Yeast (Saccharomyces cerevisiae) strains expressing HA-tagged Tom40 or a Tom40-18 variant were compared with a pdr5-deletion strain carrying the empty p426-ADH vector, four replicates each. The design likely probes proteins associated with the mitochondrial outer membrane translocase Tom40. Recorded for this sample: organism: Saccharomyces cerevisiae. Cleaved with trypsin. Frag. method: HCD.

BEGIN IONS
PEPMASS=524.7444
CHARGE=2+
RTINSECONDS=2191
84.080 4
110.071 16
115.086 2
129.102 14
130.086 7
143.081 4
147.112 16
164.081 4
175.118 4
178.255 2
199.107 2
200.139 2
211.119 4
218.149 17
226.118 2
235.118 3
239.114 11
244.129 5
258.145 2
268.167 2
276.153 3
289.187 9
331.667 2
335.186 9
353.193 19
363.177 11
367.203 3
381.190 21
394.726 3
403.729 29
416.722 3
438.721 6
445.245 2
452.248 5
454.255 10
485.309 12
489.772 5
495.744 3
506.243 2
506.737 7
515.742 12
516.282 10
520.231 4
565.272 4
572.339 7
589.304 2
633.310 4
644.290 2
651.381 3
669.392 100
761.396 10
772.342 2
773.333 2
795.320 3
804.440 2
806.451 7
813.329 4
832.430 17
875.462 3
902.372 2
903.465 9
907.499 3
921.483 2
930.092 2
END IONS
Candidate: GDDKIDEEK
ID confidence: 90%
Elemental formula: C42H69N11O20
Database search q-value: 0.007
Measured neutral mass: 1047.474 Da
Stretches of unproven order: G1-D2
Labelled peaks: immonium K-NH3 at 84.080; y1-H2O at 129.102; y1-NH3 at 130.086; y1 at 147.112; y2-H2O at 258.145; y2 at 276.153; y7++ at 438.721; precursor-H2O++ at 515.742; y4 at 520.231; y5 at 633.310; b6 at 644.290; y6 at 761.396; b7 at 773.333; b8 at 902.372
Likely interfering peptide: AATHPSPVAAK (2+), giving b2 at 143.081; y2 at 218.149; b3 at 244.129; y3 at 289.187; b4 at 381.190; y5 at 485.309; b6 at 565.272; y6 at 572.339; y7 at 669.392; y8 at 806.451; b9 at 832.430; b10 at 903.465; y9 at 907.499